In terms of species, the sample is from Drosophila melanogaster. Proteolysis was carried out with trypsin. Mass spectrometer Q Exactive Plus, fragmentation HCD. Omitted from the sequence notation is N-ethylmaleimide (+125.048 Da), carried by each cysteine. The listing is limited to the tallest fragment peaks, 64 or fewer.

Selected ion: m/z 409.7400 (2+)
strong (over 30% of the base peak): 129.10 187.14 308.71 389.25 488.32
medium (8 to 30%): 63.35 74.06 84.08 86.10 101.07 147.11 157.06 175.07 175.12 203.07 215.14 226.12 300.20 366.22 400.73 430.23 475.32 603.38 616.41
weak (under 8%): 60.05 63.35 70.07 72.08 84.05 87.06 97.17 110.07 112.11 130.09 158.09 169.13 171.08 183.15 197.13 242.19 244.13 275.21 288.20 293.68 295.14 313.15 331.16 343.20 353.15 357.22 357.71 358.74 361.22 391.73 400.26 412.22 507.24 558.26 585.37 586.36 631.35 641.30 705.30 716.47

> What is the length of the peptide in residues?
Residue count: 7.

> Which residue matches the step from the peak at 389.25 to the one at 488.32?
Delta = 99.07; match: valine (V) (residue mass 99.07).

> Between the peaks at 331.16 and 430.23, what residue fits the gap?
The spacing of 99.07 matches valine (V), whose residue mass is 99.07.

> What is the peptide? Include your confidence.
  SDKVTIR 99%

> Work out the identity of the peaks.
60.05 = a1+, 72.08 = V immonium, 74.06 = T immonium, 84.08 = K-NH3 immonium, 86.10 = L/I immonium, 158.09 = y1-NH3+, 175.07 = a2+, 175.12 = y1+, 203.07 = b2+, 244.13 = int. DK, 288.20 = y2+, 300.20 = y5-NH3++, 308.71 = y5++, 313.15 = b3-H2O+, 331.16 = b3+, 357.22 = y6-H2O++, 357.71 = y6-NH3++, 366.22 = y6++, 389.25 = y3+, 400.73 = precursor-H2O++, 412.22 = b4-H2O+, 430.23 = b4+, 488.32 = y4+, 616.41 = y5+
Probably mixed in: TLQSLKK [z=2] - 147.11 = y1+, 215.14 = b2+, 275.21 = y2+, 343.20 = b3+, 475.32 = y4+, 603.38 = y5+, 716.47 = y6+